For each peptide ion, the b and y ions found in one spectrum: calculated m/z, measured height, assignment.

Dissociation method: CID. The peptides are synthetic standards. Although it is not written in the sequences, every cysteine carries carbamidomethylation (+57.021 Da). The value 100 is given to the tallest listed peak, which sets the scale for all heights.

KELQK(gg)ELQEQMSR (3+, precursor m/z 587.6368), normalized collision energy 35
175.119	4	y1
186.118	3	b3 2+
197.099	3	y3 2+
258.145	8	b2
261.129	2	y4 2+
262.151	19	y2
325.650	2	y5 2+
371.229	26	b3
389.679	8	y6 2+
393.191	34	y3
435.738	14	b6 2+
446.221	43	y7 2+
492.280	56	b7 2+
499.287	26	b4
510.743	2	y8 2+
521.250	58	y4
556.309	53	b8 2+
620.830	31	b9 2+
631.812	27	y9 2+
650.293	100	y5
684.859	18	b10 2+
695.841	8	y10 2+
741.425	15	b5
750.380	12	b11 2+
752.383	9	y11 2+
778.351	89	y6
793.896	8	b12 2+
816.904	28	y12 2+
870.468	21	b6
891.435	22	y7
983.552	12	b7
1020.478	5	y8
1111.611	2	b8

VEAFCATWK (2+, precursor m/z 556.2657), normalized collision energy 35
229.118	30	b2
300.155	10	b3
333.192	4	y2
434.240	5	y3
442.210	5	y7 2+
447.224	4	b4
505.277	6	y4
506.731	3	y8 2+
607.254	2	b5
665.308	20	y5
678.292	3	b6
779.339	2	b7
812.376	25	y6
883.413	100	y7
965.419	2	b8
1012.456	6	y8

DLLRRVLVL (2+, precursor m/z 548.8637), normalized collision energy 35
229.118	1	b2
231.170	2	y2
327.706	4	b5 2+
377.240	2	b6 2+
433.782	9	b7 2+
434.808	16	y7 2+
443.323	4	y4
483.316	10	b8 2+
491.350	100	y8 2+
498.303	1	b4
599.424	2	y5

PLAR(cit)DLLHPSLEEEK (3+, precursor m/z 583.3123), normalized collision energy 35
211.144	12	b2
276.155	18	y2
282.181	9	b3
405.198	3	y3
416.208	35	y7 2+
439.266	5	b4
459.264	37	b8 2+
484.738	16	y8 2+
507.790	2	b9 2+
534.241	5	y4
541.280	4	y9 2+
551.306	8	b10 2+
554.293	20	b5
597.822	27	y10 2+
647.325	4	y5
655.335	54	y11 2+
667.377	5	b6
672.370	9	b12 2+
733.878	11	y12 2+
734.357	11	y6
736.891	51	b13 2+
769.396	100	y13 2+
780.461	10	b7
801.412	7	b14 2+
825.938	25	y14 2+
831.409	86	y7
917.520	13	b8
968.468	7	y8
1081.552	1	y9
1309.663	4	y11

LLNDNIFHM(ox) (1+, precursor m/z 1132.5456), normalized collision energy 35
450.181	16	y3
456.245	2	b4
563.265	4	y4
570.288	3	b5
677.308	15	y5
683.372	13	b6
792.334	6	y6
830.441	10	b7
906.377	10	y7
967.500	100	b8
1019.461	1	y8

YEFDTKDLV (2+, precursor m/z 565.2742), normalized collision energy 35
231.170	2	y2
293.113	52	b2
346.197	1	y3
419.221	2	y7 2+
440.182	8	b3
450.193	3	b7 2+
474.292	6	y4
483.743	2	y8 2+
506.735	27	b8 2+
555.209	5	b4
575.340	10	y5
656.256	4	b5
690.367	20	y6
784.351	4	b6
837.435	100	y7
899.378	10	b7
966.478	3	y8
1012.462	27	b8